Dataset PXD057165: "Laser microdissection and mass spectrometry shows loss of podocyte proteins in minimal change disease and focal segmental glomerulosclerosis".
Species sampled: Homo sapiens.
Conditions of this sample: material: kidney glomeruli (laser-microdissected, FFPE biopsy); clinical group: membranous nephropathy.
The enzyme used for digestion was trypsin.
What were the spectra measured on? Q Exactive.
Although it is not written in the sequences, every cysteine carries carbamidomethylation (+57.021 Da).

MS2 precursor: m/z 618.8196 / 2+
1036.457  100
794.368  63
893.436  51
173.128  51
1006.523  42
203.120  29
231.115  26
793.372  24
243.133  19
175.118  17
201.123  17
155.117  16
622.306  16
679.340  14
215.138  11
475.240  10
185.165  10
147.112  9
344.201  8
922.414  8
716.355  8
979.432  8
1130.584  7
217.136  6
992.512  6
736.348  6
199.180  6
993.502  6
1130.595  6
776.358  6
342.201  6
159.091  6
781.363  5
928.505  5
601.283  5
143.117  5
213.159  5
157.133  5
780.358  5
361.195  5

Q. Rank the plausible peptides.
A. VMLVN(deam)SMNTVK (high) or VMLVNSMN(deam)TVK (very low)
The peaks do not settle the modification site.

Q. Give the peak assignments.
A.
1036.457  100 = ?
794.368  63 = y7
893.436  51 = y8
173.128  51 = ?
1006.523  42 = y9
203.120  29 = a2
231.115  26 = b2
793.372  24 = ?
243.133  19 = ?
175.118  17 = ?
201.123  17 = ?
155.117  16 = ?
622.306  16 = ?
679.340  14 = y6
215.138  11 = ?
475.240  10 = ?
185.165  10 = ?
147.112  9 = y1
344.201  8 = b3
922.414  8 = ?
716.355  8 = ?
979.432  8 = ?
1130.584  7 = ?
217.136  6 = ?
992.512  6 = ?
736.348  6 = ?
199.180  6 = ?
993.502  6 = ?
1130.595  6 = ?
776.358  6 = b7
342.201  6 = ?
159.091  6 = ?
781.363  5 = ?
928.505  5 = ?
601.283  5 = ?
143.117  5 = ?
213.159  5 = ?
157.133  5 = ?
780.358  5 = ?
361.195  5 = ?

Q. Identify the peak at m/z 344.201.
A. That peak, m/z 344.201, is b3: the first 3 residues (VML), charge 1+.

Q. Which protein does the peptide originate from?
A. Vinculin (VCL, P18206), residues 189 to 199.

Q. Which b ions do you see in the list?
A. b2, b3 and b7.